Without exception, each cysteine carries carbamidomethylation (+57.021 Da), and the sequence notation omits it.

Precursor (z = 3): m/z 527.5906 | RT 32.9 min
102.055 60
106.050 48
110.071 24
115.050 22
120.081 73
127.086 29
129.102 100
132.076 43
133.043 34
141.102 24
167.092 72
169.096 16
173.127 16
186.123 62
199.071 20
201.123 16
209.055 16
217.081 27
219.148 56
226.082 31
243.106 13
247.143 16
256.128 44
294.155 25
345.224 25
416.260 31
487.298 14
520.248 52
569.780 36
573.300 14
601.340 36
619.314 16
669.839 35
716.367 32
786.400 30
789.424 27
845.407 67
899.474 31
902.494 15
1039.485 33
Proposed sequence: FVKREEIGGESNES - fairly confident
Mods: none | Molecular formula: C66H105N19O26 | Calculated mass: 1579.7478 Da | Error: +1.4 ppm | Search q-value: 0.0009 | Precursor neutral mass: 1579.750 Da
Identified fragments:
E immonium: 102.055
y1: 106.050
F immonium: 120.081
y2-H2O: 217.081
a2: 219.148
b2: 247.143
b10++: 573.300
b6: 789.424

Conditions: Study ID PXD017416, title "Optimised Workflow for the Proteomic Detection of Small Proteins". The sample material stems from Bacillus subtilis subsp. subtilis str. 168. Sample details: strain: 168 trp+; material: cells (intracellular proteins); extract: Lys-C digest; method: Q Exactive, HCD. The fragmentation method was HCD.